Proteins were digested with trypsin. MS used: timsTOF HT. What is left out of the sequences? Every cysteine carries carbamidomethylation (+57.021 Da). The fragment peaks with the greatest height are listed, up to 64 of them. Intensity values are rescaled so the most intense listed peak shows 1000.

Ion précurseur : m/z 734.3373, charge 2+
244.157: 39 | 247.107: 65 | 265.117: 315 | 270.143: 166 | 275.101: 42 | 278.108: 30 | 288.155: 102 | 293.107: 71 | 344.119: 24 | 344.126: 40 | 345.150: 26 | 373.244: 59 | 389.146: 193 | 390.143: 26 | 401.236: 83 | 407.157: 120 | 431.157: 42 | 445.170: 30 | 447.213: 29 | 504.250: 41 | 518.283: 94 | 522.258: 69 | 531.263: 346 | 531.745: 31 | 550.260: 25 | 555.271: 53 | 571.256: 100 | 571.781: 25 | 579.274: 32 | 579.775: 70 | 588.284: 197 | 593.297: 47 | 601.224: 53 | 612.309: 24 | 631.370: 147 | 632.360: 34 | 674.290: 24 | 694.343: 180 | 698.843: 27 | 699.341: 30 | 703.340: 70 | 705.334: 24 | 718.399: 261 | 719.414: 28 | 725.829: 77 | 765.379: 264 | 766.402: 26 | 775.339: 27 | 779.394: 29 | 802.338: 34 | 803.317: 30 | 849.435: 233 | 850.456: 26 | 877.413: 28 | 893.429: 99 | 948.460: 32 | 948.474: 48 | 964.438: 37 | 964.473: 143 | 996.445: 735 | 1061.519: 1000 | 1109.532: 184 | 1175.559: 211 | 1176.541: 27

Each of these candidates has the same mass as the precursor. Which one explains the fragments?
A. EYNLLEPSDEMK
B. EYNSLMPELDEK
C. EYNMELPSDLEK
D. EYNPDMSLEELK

Chosen: D (EYNPDMSLEELK). Ion matches (b and y): 5 for A, 5 for B, 5 for C and 10 for D.

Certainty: 99%
Labelled peaks: 518.283 is y4 | 631.370 is y5 | 718.399 is y6 | 849.435 is y7 | 964.473 is y8 | 1061.519 is y9 | 531.263 is y9^2 | 1175.559 is y10 | 588.284 is y10^2 | 407.157 is b3 | 522.258 is y9-H2O^2 | 579.274 is y10-H2O^2 | 579.775 is y10-NH3^2 | 275.101 is b2-H2O | 389.146 is b3-H2O | 601.224 is b5-H2O | 265.117 is a2 | 725.829 is p-NH3^2 | 344.126 is internal PDM | 431.157 is internal PDMS